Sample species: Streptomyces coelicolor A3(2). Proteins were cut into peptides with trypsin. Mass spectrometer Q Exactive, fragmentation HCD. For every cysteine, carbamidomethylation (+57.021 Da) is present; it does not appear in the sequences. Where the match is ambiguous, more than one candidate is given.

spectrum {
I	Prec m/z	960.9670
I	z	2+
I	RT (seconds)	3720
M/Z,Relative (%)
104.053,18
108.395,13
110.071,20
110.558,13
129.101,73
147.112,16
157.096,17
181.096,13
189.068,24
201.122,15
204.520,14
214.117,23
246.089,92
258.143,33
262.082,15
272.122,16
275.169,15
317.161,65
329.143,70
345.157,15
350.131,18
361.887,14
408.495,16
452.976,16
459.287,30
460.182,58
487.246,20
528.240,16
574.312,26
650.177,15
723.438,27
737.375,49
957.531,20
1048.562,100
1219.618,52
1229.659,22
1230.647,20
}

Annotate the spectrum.
147.112 = y1, 275.169 = y2, 459.287 = y4, 574.312 = y5, 737.375 = y6, 1048.562 = y9, 1219.618 = y11, 189.068 = b2, 246.089 = b3, 345.157 = b4, 460.182 = b5, 129.101 = y1-H2O, 258.143 = y2-NH3, 317.161 = a4, 157.096 = internal GV, 214.117 = internal GGV, 272.122 = internal GVD, 329.143 = internal GGVD, 350.131 = internal YDA, 104.053 = imm(M)

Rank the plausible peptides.
MGGVDIEGNPTLYDAIQK
P(correct): 0.99